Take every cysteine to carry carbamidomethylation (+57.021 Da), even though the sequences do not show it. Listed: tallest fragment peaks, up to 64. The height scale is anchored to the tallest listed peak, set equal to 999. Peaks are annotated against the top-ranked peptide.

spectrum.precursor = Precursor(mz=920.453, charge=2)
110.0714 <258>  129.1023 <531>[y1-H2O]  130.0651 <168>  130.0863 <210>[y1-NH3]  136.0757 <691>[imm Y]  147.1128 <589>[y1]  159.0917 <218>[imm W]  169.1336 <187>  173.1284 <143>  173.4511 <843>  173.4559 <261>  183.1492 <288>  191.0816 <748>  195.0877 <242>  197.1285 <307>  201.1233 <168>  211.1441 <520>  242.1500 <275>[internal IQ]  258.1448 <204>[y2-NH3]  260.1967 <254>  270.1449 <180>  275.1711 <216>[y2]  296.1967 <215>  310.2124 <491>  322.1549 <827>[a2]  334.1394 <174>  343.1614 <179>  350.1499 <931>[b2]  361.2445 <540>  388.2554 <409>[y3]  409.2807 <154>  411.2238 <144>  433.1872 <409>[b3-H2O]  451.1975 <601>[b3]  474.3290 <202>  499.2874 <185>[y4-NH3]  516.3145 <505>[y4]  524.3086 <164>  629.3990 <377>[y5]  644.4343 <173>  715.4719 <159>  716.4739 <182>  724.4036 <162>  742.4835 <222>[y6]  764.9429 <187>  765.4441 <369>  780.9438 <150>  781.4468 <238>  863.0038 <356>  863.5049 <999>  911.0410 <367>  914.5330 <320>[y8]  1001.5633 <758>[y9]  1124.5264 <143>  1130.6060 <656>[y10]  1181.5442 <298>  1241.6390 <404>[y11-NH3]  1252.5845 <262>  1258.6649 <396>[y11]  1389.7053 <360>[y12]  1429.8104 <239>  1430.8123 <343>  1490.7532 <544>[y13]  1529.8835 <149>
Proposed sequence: YWTMQESGDIIQLQK (high)
Monoisotopic mass: 1838.8873 Da
Source protein: CRISPR-associated endoribonuclease Cas6 (SMUL_1140, A0AA86AKS9)
Protein's organism: Sulfurospirillum multivorans
Order not shown by the fragments: Y1-W2, G8-D9
Another precursor seems to contribute: LPVVDENNKLAGLITIK (2+, m/z 919.05): b2 211.1441, y2 260.1967, b3 310.2124, y3 361.2445, b4 409.2807, y4 474.3290, b5 524.3086, y6 644.4343, y7 715.4719

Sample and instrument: Organisms in this study: Sulfurospirillum multivorans and Sulfurospirillum cavolei NBRC 109482. Experimental condition: material: cells; extract: crude extract, short SDS gel cleanup. Proteolytic enzyme: trypsin. The instrument in this experiment was Orbitrap Fusion; ions were fragmented by HCD.